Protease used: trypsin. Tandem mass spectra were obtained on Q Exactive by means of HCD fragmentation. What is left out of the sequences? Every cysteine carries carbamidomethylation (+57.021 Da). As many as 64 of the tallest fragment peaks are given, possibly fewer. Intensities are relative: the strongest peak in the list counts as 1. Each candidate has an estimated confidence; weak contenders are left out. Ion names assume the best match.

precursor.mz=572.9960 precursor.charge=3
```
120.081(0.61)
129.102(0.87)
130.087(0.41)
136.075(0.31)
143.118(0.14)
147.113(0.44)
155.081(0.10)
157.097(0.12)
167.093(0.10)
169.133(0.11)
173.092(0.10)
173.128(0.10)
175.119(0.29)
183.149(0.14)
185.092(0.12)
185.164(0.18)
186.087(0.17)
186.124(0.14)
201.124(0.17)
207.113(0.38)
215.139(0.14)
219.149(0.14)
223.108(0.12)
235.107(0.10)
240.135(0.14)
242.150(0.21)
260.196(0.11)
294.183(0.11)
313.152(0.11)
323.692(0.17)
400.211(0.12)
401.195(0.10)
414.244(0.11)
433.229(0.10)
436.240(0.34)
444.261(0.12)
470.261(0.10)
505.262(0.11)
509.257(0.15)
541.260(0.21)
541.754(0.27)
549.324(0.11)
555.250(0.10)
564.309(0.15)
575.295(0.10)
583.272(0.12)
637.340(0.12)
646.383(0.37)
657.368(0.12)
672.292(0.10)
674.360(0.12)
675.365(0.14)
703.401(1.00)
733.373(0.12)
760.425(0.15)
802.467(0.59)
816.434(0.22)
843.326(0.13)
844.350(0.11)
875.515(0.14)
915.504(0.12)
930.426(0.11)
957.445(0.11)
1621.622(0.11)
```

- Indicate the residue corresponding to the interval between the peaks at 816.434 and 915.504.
  Taking the difference yields 99.070, in agreement with valine (V), residue mass 99.068.

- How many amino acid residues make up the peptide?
  Residue count: 16.

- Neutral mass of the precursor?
  1715.966 Da, where the mass equals 3 times (m/z − 1.00728).

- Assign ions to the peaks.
    147.113 y1
  436.240 y4
  549.324 y5
  646.383 y6
  323.692 y6^2
  703.401 y7
  802.467 y8
  674.360 y13^2
  242.150 b2
  816.434 b7
  915.504 b8
  129.102 y1-18
  130.087 y1-17
  637.340 y12-17^2
  400.211 b7-17^2
  120.081 imm(F)

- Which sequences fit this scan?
  IQKGQFNVVGPITTSK - secure, 99%

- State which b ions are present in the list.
  b2, b7 and b8.

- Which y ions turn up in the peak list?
  y1, y4, y5, y6, y7, y8 and y13.